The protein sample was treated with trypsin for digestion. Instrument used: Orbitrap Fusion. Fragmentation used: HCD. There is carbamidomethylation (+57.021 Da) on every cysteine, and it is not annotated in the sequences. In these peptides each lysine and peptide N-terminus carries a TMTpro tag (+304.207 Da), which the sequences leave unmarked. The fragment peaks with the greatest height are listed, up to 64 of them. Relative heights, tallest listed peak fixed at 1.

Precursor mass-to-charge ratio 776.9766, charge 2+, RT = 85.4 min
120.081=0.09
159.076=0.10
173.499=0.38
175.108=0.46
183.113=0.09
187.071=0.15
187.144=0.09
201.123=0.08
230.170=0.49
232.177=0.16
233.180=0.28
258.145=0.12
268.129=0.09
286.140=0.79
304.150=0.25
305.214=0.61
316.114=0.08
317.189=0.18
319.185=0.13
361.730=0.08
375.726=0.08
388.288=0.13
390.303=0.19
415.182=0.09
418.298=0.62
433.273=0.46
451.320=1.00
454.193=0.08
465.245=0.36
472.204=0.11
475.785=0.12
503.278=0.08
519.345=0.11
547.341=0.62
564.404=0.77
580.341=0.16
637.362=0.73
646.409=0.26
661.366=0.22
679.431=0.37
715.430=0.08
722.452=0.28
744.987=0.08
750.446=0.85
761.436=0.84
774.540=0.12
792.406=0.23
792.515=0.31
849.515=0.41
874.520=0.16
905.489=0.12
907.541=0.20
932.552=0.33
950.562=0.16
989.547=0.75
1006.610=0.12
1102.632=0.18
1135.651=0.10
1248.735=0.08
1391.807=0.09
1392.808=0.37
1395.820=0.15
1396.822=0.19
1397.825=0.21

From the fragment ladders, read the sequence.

Since the precursor at m/z 776.9766 has charge 2+, its neutral mass is 1551.939 Da.

The y series goes from the C-terminus, and its starting value is water plus a proton (19.018):
y1 451.320: +432.302 = K(+304.21)
y2 564.404: +113.084 = L/I
y3 679.431: +115.027 = D
y4 792.515: +113.084 = L/I
y5 907.541: +115.026 = D
y6 1006.610: +99.069 = V
y7 1135.651: +129.041 = E
Mass difference, last y ion to MH+: 417.29 = L/I with the terminal +304.21

Reading from the N-terminal end, the b series starts at a proton (1.007):
b1 418.298: +417.291 = L/I with the terminal +304.21
b2 547.341: +129.043 = E
b3 646.409: +99.068 = V
b4 761.436: +115.027 = D
b5 874.520: +113.084 = L/I
b6 989.547: +115.027 = D
b7 1102.632: +113.085 = L/I
From the last b ion up to MH+ less water: 432.30 = K(+304.21)

Spectrum assigned to LEVDIDIK (calc. 1551.937 Da). The ladders do not distinguish L from I.

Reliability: very high, 99%
Peak annotations: {"whole tag": 305.214, "a1": 390.303, "b1": 418.298, "y1": 451.320, "a2": 519.345, "b2": 547.341, "y2": 564.404, "b3": 646.409, "y3": 679.431, "b4": 761.436, "y4": 792.515, "b5": 874.520, "y5": 907.541, "b6": 989.547, "y6": 1006.610, "b7": 1102.632, "y7": 1135.651}